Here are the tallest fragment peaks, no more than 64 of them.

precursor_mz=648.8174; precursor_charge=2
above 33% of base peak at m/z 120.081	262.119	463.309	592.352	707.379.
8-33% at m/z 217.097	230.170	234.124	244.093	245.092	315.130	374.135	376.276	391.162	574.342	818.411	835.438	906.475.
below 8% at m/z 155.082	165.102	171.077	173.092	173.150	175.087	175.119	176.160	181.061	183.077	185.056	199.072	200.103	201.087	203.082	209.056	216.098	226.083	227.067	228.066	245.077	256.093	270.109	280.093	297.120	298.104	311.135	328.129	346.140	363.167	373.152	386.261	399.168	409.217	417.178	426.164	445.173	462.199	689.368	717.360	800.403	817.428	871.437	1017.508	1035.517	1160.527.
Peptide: FNEAQDESK(tmt), 99%
Formula: C52[13C]4H86N13[15N]O21 | Monoisotopic mass: 1295.6196 Da | Matched intensity: 85% | From protein: ATP synthase subunit alpha, mitochondrial (blw, P35381) | Protein's organism: Drosophila melanogaster | Observed mass: 1295.620 Da
Assignments: y1 = 376.276; y2 = 463.309; y3 = 592.352; y4 = 707.379; y5 = 835.438; y6 = 906.475; y7 = 1035.517; b2 = 262.119; b3 = 391.162; b4 = 462.199; y3-18 = 574.342; y4-18 = 689.368; y5-18 = 817.428; y5-17 = 818.411; y5-18^2 = 409.217; y7-18 = 1017.508; b2-17 = 245.092; b3-18 = 373.152; b3-17 = 374.135; b4-17 = 445.173; a2 = 234.124; a3 = 363.167; internal EA-28 = 173.092; internal EA-18 = 183.077; internal AQ = 200.103; internal EA = 201.087; internal NE-28 = 216.098; internal NE-18 = 226.083; internal DE-18 = 227.067; internal NE = 244.093; internal DE = 245.077; internal NEA-18 = 297.120; internal NEA = 315.130; imm(F) = 120.081; intact tag = 230.170

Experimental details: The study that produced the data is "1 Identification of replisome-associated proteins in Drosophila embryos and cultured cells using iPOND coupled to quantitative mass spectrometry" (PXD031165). The specimen is from Drosophila melanogaster. Sample conditions: extract: iPOND streptavidin pull-down of EdU-labelled nascent chromatin; multiplexed conditions: EdU pulse and thymidine chase replicates. The digesting enzyme was trypsin. Fragmentation | HCD.